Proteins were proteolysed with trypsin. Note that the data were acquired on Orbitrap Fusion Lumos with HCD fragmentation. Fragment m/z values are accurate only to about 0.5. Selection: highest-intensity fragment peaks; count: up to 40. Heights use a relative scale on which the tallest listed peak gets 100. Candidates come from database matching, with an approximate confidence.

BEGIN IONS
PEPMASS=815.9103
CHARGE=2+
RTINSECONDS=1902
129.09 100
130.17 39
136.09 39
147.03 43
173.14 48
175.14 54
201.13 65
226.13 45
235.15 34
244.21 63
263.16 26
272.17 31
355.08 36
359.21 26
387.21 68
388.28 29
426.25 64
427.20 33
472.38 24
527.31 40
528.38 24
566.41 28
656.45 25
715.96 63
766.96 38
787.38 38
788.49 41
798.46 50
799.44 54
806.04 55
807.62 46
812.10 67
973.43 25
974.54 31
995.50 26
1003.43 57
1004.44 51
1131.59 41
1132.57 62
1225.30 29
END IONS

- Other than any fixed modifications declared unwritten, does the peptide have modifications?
  No modification to report.

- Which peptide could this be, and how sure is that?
  1) SLADIKESMETPPGR (prob. 0.99)

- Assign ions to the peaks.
  175.14 -> y(1)+; 426.25 -> y(4)+; 527.31 -> y(5)+; 656.45 -> y(6)+; 787.38 -> y(7)+; 1003.43 -> y(9)+; 1131.59 -> y(10)+; 566.41 -> y(10)++; 715.96 -> y(13)++; 201.13 -> b(2)+; 272.17 -> b(3)+; 387.21 -> b(4)+; 173.14 -> a(2)+; 244.21 -> a(3)+; 359.21 -> a(4)+; 472.38 -> a(5)+

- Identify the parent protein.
  Calmodulin-regulated spectrin-associated protein 2 (Camsap2, Q8C1B1), residues 818 to 832.

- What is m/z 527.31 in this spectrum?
  mz=527.31; ion=y(5)+; description=the last 5 residues (TPPGR), charge 1+